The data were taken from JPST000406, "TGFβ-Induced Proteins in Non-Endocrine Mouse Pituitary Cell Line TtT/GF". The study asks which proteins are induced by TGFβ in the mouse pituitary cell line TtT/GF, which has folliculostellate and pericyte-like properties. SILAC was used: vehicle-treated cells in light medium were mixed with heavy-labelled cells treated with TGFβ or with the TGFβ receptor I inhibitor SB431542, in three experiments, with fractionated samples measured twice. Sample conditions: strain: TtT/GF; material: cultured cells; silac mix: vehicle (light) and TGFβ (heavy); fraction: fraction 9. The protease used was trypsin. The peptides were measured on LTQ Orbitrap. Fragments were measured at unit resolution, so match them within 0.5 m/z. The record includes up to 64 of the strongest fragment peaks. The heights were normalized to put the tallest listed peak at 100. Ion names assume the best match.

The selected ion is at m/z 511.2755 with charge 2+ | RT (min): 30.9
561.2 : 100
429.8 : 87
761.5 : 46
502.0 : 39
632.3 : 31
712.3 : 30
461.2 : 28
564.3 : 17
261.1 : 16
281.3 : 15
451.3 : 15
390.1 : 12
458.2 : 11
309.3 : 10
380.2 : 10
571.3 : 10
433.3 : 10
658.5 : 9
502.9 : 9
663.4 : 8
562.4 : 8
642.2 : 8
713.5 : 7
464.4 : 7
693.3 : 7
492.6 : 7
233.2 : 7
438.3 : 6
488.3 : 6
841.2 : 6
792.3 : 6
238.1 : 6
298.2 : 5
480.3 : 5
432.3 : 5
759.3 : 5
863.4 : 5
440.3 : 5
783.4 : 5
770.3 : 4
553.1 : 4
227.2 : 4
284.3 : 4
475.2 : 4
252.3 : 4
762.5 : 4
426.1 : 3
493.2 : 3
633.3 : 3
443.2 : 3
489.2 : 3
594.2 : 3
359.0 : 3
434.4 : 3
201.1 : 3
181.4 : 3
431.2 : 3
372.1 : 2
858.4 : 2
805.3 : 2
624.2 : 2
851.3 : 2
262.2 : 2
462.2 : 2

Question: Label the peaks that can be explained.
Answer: 561.2 is y5, 429.8 is y8²⁺, 761.5 is y7, 502.0 is precursor-H2O²⁺, 632.3 is y6, 461.2 is b4, 261.1 is b2, 281.3 is y5²⁺, 390.1 is b3, 562.4 is y5+i, 464.4 is y4, 233.2 is a2, 762.5 is y7+i, 633.3 is y6+i, 443.2 is b4-H2O, 372.1 is b3-H2O, 858.4 is y8, 462.2 is b4+i

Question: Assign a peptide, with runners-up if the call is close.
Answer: YPEAPPSVR[Label:13C(6)]
Match confidence: near certain, 99%
Lower-ranked matches: none close

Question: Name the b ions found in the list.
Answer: b2, b3 and b4.

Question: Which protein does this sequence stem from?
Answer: Ubiquitin-conjugating enzyme E2 variant 1 (Ube2v1, Q9CZY3), residues 75 to 83; number of other genes with the same peptide: 2.

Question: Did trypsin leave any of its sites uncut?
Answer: No missed sites.

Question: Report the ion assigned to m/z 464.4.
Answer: The identity of the m/z 464.4 peak is y4: the last 4 residues (PSVR), charge 1+.